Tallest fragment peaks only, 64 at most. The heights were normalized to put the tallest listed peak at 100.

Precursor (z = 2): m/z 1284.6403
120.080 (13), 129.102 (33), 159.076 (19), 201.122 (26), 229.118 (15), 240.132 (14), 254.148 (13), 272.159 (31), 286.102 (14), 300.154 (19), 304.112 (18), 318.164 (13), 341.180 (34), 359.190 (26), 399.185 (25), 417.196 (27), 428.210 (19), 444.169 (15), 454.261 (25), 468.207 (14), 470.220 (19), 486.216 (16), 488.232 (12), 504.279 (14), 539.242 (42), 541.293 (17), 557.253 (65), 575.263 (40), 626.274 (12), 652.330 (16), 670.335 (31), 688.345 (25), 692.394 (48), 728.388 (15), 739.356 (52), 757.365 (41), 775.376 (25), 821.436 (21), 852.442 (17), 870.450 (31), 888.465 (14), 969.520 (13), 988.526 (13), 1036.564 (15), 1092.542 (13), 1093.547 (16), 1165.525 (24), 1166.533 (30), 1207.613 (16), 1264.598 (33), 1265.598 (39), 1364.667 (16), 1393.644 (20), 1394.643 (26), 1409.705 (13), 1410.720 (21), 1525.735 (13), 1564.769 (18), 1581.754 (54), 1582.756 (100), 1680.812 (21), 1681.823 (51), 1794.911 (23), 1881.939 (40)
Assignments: 120.080 imm F, 159.076 b2, 201.122 int. LS, 229.118 int. VE, 254.148 b3-H2O, 272.159 b3, 286.102 int. SSE-H2O, 300.154 y3-H2O, 304.112 int. SSE, 318.164 y3, 341.180 b4-H2O, 359.190 b4, 417.196 int. LSSE, 428.210 b5-H2O, 504.279 int. EKFV, 557.253 b6-H2O, 575.263 b6, 670.335 b7-H2O, 688.345 b7, 692.394 y6, 757.365 b8-H2O, 775.376 b8, 821.436 y7, 870.450 b9-H2O, 888.465 b9, 969.520 b10-H2O, 1207.613 y11, 1409.705 y13, 1410.720 y13 isotope, 1581.754 y15, 1582.756 y15 isotope, 1680.812 y16
Candidate: SALSSELSLVGDTTGDTLEKFVEGL [very strong, 99%]
Modified residues: none
Calculated mass: 2567.2854 Da
Matched intensity: 54%
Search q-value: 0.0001
Source protein: CREB-binding protein (CREBBP, Q92793)
Residues: 2418-2442
Protein's organism: Homo sapiens
Neutral mass: 2567.266 Da
Order not fixed by the main ion series: S1-A2, S5-E6, G11-D12, G15-L18, K20-V22, E23-L25

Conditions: Organism: Homo sapiens. Experimental condition: strain: HEK293T; material: cells, streptavidin pull-down of biotinylated proteins; treatment: biotin; dose: 500 µM biotin; time: 3 h biotin labelling; medium: DMEM with 10% fetal bovine serum. The protease here was trypsin. The instrument was LTQ Orbitrap Velos, and the fragmentation method was HCD.